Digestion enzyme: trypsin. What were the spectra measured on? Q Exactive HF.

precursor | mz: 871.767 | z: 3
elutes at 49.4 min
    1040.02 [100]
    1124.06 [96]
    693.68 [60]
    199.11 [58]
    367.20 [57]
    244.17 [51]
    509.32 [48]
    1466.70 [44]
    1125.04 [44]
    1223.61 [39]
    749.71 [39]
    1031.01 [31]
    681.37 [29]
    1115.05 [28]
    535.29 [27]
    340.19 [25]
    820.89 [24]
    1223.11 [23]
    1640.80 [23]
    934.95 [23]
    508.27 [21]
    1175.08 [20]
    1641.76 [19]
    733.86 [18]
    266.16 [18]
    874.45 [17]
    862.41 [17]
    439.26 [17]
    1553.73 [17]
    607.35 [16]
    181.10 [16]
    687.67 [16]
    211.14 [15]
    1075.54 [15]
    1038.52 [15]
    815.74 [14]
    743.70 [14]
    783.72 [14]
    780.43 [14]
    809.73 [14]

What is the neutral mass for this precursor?
2612.279 Da, where the mass equals 3 times (m/z − 1.00728).

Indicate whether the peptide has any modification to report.
No modification to report.

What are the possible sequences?
1. PAPTPAPLEVSSPETTEEVGDHKPK - confident, 99%

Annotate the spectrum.
244.17 = y2, 509.32 = y4, 681.37 = y6, 780.43 = y7, 1038.52 = y9, 1466.70 = y13, 733.86 = y13^2, 1553.73 = y14, 1640.80 = y15, 820.89 = y15^2, 934.95 = y17^2, 1040.02 = y19^2, 1075.54 = y20^2, 1124.06 = y21^2, 1223.11 = y23^2, 815.74 = y23^3, 367.20 = b4, 535.29 = b6, 874.45 = b9, 1223.61 = y11-NH3, 1031.01 = y19-H2O^2, 1115.05 = y21-H2O^2, 181.10 = internal PT-H2O, 199.11 = internal PT, 211.14 = internal PL, 340.19 = internal PLE, 439.26 = internal PLEV, 508.27 = internal PAPLE, 607.35 = internal PAPLEV